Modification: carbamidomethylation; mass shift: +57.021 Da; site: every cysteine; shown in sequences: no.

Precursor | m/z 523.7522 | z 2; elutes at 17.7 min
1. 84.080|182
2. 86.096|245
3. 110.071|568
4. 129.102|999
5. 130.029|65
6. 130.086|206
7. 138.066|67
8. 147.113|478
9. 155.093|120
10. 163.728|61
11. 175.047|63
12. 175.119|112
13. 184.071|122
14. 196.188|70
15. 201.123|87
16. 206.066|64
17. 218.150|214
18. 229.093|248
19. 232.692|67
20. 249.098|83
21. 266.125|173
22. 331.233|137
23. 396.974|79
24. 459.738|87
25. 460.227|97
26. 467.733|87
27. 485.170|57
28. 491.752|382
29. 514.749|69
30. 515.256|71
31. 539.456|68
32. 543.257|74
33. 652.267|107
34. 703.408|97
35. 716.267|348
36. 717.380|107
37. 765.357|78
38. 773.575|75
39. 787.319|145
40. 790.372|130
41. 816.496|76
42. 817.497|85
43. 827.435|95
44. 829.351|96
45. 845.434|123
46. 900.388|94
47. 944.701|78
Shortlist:
* HQM(+15.99)TSDIAK 98%
Mods: oxidation on M3; Elemental formula: C42H71N13O16S; Monoisotopic mass: 1045.4862 Da; Explained intensity: 66%; Order taken from the database: H1-Q2, M3-D6
Peak identities: immonium K-NH3 at 84.080; immonium L/I at 86.096; immonium H at 110.071; y1-H2O at 129.102; y1-NH3 at 130.086; y1 at 147.113; y2-NH3 at 201.123; y2 at 218.150; b2-NH3 at 249.098; b2 at 266.125; y3 at 331.233; precursor-CH4SO²⁺ at 491.752; precursor-H2O²⁺ at 514.749; b6-CH4SO at 652.267; b6 at 716.267; y7-CH4SO at 717.380; b7-CH4SO at 765.357; b7 at 829.351; y8-CH4SO at 845.434; b8 at 900.388

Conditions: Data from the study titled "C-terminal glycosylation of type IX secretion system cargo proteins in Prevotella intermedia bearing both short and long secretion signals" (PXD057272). The sample comes from Prevotella intermedia ATCC 25611 = DSM 20706. Conditions of this sample: strain: ATCC 25611; medium: brain-heart infusion and tryptic soy broth with hemin, vitamin K and cysteine; time: 24 h growth. Proteins were subjected to digestion with trypsin. MS/MS acquired on Orbitrap Fusion Lumos.